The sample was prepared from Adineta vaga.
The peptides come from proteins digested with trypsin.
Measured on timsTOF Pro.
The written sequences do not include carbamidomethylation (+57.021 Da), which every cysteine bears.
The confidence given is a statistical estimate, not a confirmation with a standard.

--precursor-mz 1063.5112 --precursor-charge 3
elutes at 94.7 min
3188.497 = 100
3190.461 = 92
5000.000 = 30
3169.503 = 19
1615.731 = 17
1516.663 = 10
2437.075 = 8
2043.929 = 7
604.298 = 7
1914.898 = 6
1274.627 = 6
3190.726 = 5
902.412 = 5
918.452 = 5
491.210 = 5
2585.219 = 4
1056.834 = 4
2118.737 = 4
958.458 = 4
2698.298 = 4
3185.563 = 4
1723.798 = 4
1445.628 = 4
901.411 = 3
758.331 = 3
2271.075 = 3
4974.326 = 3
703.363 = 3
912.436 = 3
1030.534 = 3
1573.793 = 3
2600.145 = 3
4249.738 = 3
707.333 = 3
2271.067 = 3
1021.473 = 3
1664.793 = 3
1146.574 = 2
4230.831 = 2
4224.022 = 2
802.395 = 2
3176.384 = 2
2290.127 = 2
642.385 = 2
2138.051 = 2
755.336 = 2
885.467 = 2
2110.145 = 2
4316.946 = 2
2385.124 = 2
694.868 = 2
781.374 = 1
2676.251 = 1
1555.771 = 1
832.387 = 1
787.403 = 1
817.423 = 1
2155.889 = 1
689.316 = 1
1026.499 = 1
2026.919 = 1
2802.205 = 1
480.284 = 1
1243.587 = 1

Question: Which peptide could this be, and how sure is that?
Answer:
#1 DHHWIICDGPVDAVWIENLNTVLDDNK (0.99)

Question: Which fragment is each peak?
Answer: y4 491.21, y5 604.30, b5 689.32, y6 703.36, y13 2+ 787.40, b6 802.40, b15 2+ 901.41, y8 918.45, b21 2+ 1243.59, y11 1274.63, b12 1445.63, b13 1516.66, y13-H2O 1555.77, y13 1573.79, b14 1615.73, b16 1914.90, b17 2043.93, b19 2271.07, b20 2385.12, b22 2585.22, b23 2698.30, prec 3188.50

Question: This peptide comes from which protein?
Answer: AAA+ ATPase domain-containing protein (EDS130_LOCUS22716, A0A814KBN1, Adineta ricciae), residues 1828 to 1854 (shared; other genes: 9).

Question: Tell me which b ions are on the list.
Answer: b5, b6, b12, b13, b14, b15, b16, b17, b19, b20, b21, b22 and b23.